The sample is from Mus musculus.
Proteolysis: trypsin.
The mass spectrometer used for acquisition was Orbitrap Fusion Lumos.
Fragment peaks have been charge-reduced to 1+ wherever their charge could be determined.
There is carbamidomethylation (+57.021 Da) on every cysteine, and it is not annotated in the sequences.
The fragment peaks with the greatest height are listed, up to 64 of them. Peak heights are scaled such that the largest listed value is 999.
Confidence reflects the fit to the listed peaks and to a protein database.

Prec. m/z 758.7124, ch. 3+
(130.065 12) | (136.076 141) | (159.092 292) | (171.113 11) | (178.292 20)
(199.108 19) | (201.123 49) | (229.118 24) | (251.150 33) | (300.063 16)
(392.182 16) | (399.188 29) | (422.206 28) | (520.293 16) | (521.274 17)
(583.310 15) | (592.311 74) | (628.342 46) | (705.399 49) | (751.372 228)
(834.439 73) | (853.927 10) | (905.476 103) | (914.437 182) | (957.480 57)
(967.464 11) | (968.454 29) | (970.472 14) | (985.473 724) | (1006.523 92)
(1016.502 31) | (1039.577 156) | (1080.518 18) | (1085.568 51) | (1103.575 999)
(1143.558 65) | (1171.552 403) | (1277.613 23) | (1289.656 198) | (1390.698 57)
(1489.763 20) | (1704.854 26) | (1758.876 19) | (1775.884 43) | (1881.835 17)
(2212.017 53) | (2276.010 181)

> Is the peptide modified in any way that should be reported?
Yes. Modification list: oxidation on M18.

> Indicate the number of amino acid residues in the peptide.
It contains 21 residues.

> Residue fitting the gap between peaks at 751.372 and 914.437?
Peak-to-peak difference 163.065; matches tyrosine (Y), residue mass 163.063.

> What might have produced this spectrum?
HLLGDTNYAWPTAEIAVM[+15.9949]GAK
Estimated probability: 0.99

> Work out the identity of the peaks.
136.076 -> Y immonium, 159.092 -> W immonium, 171.113 -> internal-LG, 199.108 -> internal-PT, 201.123 -> y2-NH3+, 251.150 -> b2+, 399.188 -> internal-PTAE, 422.206 -> y4+, 521.274 -> y5+, 583.310 -> internal-PTAEIA, 592.311 -> y6+, 705.399 -> y7+, 751.372 -> b7+, 834.439 -> y8+, 905.476 -> y9+, 914.437 -> b8+, 957.480 -> a9+, 967.464 -> b9-H2O+, 968.454 -> b9-NH3+, 985.473 -> b9+, 1006.523 -> y10+, 1039.577 -> y11-CH4SO+, 1085.568 -> y11-H2O+, 1103.575 -> y11+, 1143.558 -> a10+, 1171.552 -> b10+, 1289.656 -> y12+